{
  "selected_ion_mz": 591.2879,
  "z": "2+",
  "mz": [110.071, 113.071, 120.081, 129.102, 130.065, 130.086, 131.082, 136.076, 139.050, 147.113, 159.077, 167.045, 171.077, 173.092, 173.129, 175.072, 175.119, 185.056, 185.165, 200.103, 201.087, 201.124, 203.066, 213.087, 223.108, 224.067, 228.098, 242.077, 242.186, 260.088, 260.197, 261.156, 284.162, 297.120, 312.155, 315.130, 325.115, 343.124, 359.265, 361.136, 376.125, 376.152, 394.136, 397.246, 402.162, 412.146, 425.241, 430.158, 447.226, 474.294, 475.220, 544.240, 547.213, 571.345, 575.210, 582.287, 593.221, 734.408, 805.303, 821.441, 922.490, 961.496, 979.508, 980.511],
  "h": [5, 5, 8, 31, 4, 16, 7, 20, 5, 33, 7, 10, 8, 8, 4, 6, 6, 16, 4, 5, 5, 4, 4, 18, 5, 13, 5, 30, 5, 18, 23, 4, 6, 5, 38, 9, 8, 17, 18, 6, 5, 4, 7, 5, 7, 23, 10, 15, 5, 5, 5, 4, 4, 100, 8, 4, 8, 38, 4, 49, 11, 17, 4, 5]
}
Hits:
- [Formyl]-SSGTSYPDVLK: 0.60
- SS[Formyl]GTSYPDVLK: 0.15
- S[Formyl]SGTSYPDVLK: 0.15
From protein: Serine protease 1 (PRSS1, P00760); Protein's organism: Bos taurus
Fragment assignments for the first candidate:
129.102 → y1-H2O
130.086 → y1-NH3
131.082 → internal-GT-CO
136.076 → Y immonium
147.113 → y1
159.077 → internal-GT
175.072 → a2
185.056 → b2-H2O
203.066 → b2
213.087 → internal-PD
242.077 → b3-H2O
242.186 → y2-H2O
260.088 → b3
260.197 → y2
312.155 → internal-PDV
343.124 → b4-H2O
359.265 → y3
361.136 → b4
376.152 → internal-YPD
425.241 → internal-PDVL
430.158 → b5-H2O
474.294 → y4
475.220 → internal-YPDV
571.345 → y5
582.287 → precursor-H2O^2
593.221 → b6-H2O
734.408 → y6
805.303 → b8-H2O
821.441 → y7
922.490 → y8
961.496 → y9-H2O
979.508 → y9
980.511 → y9 iso1

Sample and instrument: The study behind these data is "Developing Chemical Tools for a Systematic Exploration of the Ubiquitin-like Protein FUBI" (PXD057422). This one is from Homo sapiens. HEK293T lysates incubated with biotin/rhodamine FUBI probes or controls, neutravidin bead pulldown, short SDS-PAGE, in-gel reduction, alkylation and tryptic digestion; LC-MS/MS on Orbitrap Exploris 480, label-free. The sample: strain: HEK293T; material: cell lysate pulldown; extract: neutravidin affinity pulldown. Proteolysis: trypsin. The mass spectrometer used for acquisition was Orbitrap Exploris 480. These are deconvoluted peaks, so an ion of higher charge, the precursor included, can appear at its 1+ m/z.